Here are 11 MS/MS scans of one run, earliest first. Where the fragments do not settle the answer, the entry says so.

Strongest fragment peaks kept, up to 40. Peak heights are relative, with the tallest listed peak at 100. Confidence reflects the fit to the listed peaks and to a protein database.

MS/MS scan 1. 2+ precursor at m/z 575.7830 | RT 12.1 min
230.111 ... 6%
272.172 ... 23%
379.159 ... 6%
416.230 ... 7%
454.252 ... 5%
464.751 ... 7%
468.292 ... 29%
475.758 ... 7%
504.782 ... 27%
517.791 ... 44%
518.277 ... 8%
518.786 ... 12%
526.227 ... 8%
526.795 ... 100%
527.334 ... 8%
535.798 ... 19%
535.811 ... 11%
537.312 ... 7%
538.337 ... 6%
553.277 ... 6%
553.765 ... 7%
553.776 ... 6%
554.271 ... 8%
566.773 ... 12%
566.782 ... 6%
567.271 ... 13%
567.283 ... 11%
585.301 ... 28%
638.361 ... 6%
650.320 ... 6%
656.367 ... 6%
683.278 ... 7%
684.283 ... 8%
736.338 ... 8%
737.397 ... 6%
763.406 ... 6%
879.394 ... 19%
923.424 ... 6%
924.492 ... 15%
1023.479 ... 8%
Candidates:
#1 KGTQTS(+79.97)PVPR 95%
Peak identities: 526.795: precursor-H3PO4++, 468.292: y4, 585.301: b6-H3PO4, 272.172: y2, 879.394: b8, 924.492: y9-H3PO4, 567.271: precursor-NH3++, 736.338: y6, 683.278: b6, 537.312: y5-H3PO4, 638.361: y6-H3PO4, 566.782: precursor-H2O++

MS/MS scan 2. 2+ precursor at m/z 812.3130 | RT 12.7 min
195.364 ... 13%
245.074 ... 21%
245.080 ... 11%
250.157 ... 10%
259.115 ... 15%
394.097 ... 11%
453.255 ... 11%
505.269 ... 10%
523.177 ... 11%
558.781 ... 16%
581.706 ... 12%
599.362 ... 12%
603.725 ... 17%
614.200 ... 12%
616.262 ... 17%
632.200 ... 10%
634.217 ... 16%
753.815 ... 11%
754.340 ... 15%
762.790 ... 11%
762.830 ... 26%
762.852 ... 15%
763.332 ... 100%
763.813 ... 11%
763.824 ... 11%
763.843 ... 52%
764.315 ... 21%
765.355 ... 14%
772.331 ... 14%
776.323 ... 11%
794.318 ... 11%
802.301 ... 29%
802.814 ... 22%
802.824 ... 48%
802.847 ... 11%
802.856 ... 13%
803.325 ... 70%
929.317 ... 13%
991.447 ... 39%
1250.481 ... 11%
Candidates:
#1 LY(+79.97)ADSDSGDDSDKR 40%
#2 LYADS(+79.97)DSGDDSDKR 15%
Positional isomers that this scan does not fully resolve.
Peak identities under the best match: 763.332: precursor-H3PO4++, 1250.481: y12-NH3, 505.269: y4

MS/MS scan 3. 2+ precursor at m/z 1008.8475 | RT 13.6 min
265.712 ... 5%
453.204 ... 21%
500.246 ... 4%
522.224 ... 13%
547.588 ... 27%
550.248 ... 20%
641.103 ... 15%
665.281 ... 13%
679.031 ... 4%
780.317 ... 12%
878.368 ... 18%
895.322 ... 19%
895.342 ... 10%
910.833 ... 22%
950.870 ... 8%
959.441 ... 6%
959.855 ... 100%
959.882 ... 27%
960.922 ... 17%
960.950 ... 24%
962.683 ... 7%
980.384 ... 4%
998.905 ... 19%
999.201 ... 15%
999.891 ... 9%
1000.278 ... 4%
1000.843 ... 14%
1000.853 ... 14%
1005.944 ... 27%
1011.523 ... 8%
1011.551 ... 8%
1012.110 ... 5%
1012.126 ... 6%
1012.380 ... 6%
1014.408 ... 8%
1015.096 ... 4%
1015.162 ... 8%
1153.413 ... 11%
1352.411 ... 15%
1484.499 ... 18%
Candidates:
#1 HSLDS(+79.97)DEEEDDDDGGSSK 85%
Peak identities: 959.855: precursor-H3PO4++, 453.204: b4, 550.248: y6, 895.322: y9, 1484.499: b13-H3PO4, 1352.411: b11, 665.281: y7, 522.224: b5-H3PO4, 1153.413: y11, 895.342: b8-H3PO4

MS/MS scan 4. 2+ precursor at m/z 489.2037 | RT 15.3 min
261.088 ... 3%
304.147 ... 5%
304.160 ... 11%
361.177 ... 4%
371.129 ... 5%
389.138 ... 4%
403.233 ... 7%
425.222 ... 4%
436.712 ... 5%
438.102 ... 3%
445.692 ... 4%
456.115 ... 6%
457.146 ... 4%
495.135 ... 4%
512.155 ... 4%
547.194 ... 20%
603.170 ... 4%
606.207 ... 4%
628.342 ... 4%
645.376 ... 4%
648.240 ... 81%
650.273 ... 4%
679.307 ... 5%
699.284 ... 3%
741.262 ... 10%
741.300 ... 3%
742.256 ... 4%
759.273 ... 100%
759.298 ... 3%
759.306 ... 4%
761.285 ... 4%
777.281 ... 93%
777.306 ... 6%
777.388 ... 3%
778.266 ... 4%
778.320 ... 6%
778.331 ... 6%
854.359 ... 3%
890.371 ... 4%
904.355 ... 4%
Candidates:
#1 SLETY(+79.97)ER 99%
Peak identities: 759.273: y5-H2O, 777.281: y5, 648.240: y4, 547.194: y3, 304.160: y2, 389.138: y5++, 603.170: internal ETY(+79.97)E, 890.371: y6, 445.692: y6++

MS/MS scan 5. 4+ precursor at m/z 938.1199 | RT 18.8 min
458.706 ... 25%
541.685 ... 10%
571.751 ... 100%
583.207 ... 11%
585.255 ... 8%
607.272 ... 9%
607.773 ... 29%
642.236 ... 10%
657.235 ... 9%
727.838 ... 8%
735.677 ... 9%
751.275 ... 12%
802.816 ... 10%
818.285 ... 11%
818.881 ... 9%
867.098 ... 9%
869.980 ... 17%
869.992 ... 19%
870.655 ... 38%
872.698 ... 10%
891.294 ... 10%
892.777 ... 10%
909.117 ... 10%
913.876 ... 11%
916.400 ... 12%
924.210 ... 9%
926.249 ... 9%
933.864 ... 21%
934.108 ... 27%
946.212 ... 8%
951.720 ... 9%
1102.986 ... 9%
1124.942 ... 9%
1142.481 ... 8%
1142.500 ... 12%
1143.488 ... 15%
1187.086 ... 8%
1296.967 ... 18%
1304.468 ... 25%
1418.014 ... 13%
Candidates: unidentified

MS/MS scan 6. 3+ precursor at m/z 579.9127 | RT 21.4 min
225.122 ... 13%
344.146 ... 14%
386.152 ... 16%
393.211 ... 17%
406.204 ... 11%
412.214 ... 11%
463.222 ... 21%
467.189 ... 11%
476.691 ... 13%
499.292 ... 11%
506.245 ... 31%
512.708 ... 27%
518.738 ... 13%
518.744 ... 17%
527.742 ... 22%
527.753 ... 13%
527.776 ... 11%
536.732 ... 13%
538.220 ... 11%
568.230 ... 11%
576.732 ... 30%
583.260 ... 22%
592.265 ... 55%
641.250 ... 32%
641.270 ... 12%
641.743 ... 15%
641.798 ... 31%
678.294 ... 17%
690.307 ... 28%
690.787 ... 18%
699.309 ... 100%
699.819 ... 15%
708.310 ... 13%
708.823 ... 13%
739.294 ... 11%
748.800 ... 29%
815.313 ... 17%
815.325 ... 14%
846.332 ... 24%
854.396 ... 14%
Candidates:
#1 ELDVEEAHAAS(+79.97)TEEK 95%
Peak identities: 699.309: y13-H3PO4++, 592.265: y11-H3PO4++, 641.250: y11++, 641.798: y12-H3PO4++, 506.245: y4, 576.732: y10++, 527.742: y10-H3PO4++, 463.222: y9-H3PO4++, 690.787: y12++, 815.313: y7, 854.396: y8-H3PO4, 344.146: internal DVE, 225.122: b2-H2O, 476.691: y8++, 739.294: y13-H2O++, 467.189: internal EEAH

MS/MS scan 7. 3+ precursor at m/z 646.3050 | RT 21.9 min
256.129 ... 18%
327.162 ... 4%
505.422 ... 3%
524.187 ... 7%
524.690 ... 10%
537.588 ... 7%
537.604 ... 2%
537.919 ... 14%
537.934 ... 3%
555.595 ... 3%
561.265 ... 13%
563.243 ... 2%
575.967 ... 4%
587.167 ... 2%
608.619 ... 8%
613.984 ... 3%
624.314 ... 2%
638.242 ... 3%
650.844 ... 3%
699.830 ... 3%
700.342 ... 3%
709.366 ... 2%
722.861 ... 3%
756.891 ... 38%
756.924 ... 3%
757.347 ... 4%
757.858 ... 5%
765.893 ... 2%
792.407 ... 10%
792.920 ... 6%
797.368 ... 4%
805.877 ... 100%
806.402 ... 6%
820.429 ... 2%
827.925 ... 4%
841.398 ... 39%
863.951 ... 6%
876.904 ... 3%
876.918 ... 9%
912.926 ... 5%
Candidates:
#1 (+42.01)-AAAAPDSRVS(+79.97)EEENLKK 50%
#2 (+42.01)-AAAAPDS(+79.97)RVSEEENLKK 40%
Positional isomers that this scan does not fully resolve.
Peak identities under the best match: 805.877: y13++, 841.398: y14++, 756.891: y13-H3PO4++, 256.129: b3, 561.265: y14+++, 792.407: y14-H3PO4++, 876.918: y15++, 608.619: y16+++, 797.368: y13-NH3++, 827.925: y15-H3PO4++, 327.162: b4, 757.347: y12++, 650.844: y11-H3PO4++, 699.830: y11++

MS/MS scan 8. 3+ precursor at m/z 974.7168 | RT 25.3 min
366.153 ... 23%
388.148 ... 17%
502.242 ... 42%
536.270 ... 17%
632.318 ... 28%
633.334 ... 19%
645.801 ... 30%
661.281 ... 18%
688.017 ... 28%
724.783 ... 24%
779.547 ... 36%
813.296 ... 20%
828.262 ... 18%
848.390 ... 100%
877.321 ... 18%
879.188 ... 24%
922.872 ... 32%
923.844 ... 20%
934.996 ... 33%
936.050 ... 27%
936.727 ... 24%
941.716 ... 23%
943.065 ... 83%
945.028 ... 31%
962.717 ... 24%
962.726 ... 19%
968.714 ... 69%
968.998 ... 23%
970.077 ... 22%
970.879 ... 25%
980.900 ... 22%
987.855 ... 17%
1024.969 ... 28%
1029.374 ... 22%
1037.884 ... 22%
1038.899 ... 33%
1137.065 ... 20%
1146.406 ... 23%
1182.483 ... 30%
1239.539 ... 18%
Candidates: no confident match

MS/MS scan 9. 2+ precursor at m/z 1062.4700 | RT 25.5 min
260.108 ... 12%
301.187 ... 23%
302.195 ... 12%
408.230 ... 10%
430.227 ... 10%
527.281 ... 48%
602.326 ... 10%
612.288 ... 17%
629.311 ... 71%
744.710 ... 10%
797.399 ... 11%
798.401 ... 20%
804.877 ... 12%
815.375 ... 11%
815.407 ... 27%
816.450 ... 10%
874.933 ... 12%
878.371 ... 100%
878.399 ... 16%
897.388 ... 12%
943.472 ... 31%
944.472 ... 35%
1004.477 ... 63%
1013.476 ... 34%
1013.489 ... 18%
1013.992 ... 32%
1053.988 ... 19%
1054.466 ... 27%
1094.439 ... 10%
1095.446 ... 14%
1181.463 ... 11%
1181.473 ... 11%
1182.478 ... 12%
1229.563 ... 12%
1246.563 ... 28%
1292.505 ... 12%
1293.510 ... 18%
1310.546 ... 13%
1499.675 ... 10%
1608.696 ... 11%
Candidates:
#1 MQAGQISVQSSEPSS(+79.97)PEPGK 75%
#2 MQAGQISVQSSEPS(+79.97)SPEPGK 15%
#3 MQAGQISVQSS(+79.97)EPSSPEPGK 5%
Positional isomers that this scan does not fully resolve.
Peak identities under the best match: 878.371: y8, 629.311: b6, 527.281: y5, 944.472: b9 isotope, 1013.476: precursor-H3PO4++, 943.472: b9, 1246.563: b12, 815.407: b8, 301.187: y3, 1293.510: y12-NH3 isotope, 612.288: b6-NH3, 1095.446: y10 isotope, 1229.563: b12-NH3, 260.108: b2, 1182.478: y11 isotope, 897.388: y17++, 804.877: y15++, 1292.505: y12-NH3, 1181.473: y11, 1608.696: y15, 797.399: b8-H2O, 1094.439: y10, 1499.675: b15-H3PO4, 430.227: y4

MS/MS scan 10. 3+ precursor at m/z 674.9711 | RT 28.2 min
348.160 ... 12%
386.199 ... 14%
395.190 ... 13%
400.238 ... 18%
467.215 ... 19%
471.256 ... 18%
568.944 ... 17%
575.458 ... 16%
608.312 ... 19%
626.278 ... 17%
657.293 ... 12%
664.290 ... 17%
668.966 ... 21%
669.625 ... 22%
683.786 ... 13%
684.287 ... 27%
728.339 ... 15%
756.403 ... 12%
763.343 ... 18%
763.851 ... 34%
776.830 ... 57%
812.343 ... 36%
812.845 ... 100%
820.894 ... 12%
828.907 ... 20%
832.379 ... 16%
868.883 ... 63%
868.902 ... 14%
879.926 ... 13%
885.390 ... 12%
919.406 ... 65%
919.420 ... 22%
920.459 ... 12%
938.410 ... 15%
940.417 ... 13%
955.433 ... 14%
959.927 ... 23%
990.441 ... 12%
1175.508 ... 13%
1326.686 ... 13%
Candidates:
#1 NATLAWDSSHSSIQNS(+79.97)PK 80%
#2 NATLAWDSSHSS(+79.97)IQNSPK 5%
Positional isomers that this scan does not fully resolve.
Peak identities under the best match: 919.406: y16++, 868.883: y15++, 776.830: y13++, 812.343: y14++, 668.966: precursor-H2O+++, 471.256: b5, 763.343: y14-H3PO4++, 626.278: y11++, 683.786: y12++, 940.417: y8

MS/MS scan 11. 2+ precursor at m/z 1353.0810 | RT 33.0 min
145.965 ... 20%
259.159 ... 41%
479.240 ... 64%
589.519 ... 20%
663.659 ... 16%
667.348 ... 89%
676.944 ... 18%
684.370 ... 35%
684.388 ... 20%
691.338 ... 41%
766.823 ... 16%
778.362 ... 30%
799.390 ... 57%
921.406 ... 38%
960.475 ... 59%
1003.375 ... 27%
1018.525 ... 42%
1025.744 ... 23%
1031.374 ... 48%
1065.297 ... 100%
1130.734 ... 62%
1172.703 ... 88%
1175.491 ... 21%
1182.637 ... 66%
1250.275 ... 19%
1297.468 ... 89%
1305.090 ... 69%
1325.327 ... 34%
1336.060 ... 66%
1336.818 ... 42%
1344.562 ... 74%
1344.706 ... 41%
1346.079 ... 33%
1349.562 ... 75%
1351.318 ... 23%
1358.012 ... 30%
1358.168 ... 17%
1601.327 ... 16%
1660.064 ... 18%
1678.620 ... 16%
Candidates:
#1 QSQIQVFEDGADTTS(+79.97)PETPDSSASK 30%
#2 QSQIQVFEDGADTTSPET(+79.97)PDSSASK 20%
Positional isomers that this scan does not fully resolve.
Peak identities under the best match: 667.348: b6-NH3, 1344.562: precursor-NH3++, 479.240: y5, 960.475: b8, 691.338: y7, 921.406: y9, 684.370: b6

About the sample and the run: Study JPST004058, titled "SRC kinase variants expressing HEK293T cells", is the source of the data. Origin (species): Homo sapiens. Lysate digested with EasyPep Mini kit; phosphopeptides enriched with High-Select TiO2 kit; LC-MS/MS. Sample details: strain: HEK293T; material: cell lysate; extract: TiO2 phosphopeptide enrichment. The protease used was trypsin.